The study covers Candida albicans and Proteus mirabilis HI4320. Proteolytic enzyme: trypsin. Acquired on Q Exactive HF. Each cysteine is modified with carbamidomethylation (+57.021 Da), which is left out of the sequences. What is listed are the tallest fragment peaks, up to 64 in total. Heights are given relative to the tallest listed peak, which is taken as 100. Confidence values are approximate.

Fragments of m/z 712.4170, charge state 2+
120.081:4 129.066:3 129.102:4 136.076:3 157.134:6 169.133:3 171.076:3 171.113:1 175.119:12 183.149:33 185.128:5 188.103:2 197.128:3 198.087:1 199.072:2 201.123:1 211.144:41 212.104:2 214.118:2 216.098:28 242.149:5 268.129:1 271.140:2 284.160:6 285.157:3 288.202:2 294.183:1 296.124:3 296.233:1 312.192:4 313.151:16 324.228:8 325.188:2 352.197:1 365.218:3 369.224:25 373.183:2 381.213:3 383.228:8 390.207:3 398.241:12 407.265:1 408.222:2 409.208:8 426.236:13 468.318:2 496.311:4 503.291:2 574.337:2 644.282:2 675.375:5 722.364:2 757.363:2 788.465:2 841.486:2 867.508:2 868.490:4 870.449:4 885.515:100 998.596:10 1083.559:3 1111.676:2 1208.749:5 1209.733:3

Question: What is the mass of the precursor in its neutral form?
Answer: M = (m/z − 1.00728) × 2 = 1422.819 Da.

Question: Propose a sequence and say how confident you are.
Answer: TNPLIPITAISQR, probability 99%

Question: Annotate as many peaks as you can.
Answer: y8 (885.515) | internal-PL (211.144) | internal-PL-28 (183.149) | b2 (216.098) | b3 (313.151) | b4 (426.236) | y1 (175.119) | a4 (398.241) | y9 (998.596) | internal-PITA (383.228) | b4-17 (409.208) | internal-PLI (324.228) | internal-AI-28 (157.134) | y6 (675.375) | internal-AI (185.128) | y11 (1208.749) | y8-17 (868.490) | internal-PITAI (496.311) | internal-PIT (312.192) | a3 (285.157) | b3-17 (296.124) | y3 (390.207) | y7 (788.465) | b4-18 (408.222) | y5 (574.337) | y10 (1111.676) | y8-18 (867.508) | y3-17 (373.183) | internal-NPL (325.188) | internal-NP (212.104) | a2 (188.103) | y4 (503.291) | b2-17 (199.072) | b2-18 (198.087) | internal-PIT-18 (294.183) | internal-IS (201.123)